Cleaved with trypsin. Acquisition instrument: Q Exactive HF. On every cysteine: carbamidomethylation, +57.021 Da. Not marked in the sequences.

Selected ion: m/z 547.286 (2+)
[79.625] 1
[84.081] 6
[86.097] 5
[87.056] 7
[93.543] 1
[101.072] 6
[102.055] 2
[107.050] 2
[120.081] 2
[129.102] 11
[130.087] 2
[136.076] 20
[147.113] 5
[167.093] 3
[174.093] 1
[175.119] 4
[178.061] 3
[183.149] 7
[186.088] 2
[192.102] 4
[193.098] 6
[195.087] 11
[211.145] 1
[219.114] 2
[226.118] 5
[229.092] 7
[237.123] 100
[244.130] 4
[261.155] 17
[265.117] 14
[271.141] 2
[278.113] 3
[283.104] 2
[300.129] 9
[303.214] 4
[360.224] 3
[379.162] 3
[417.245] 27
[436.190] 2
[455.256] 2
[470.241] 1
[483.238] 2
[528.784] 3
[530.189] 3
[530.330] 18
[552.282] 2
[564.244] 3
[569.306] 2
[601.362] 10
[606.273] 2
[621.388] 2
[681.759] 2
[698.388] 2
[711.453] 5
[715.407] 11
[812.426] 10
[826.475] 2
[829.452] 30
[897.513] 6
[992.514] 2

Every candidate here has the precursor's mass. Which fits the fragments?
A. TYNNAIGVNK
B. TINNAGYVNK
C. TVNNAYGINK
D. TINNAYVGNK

The answer is A, TYNNAIGVNK.

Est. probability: 99%
Peaks accounted for:
  147.11 y1
  261.16 y2
  360.22 y3
  417.25 y4
  530.33 y5
  601.36 y6
  715.41 y7
  829.45 y8
  992.51 y9
  265.12 b2
  379.16 b3
  564.24 b5
  129.10 y1-H2O
  130.09 y1-NH3
  244.13 y2-NH3
  698.39 y7-NH3
  812.43 y8-NH3
  237.12 a2
  186.09 int NA
  229.09 int NN
  271.14 int GVN
  278.11 int YN
  300.13 int NNA
  84.08 imm. K-NH3
  86.10 imm. L/I
  87.06 imm. N
  136.08 imm. Y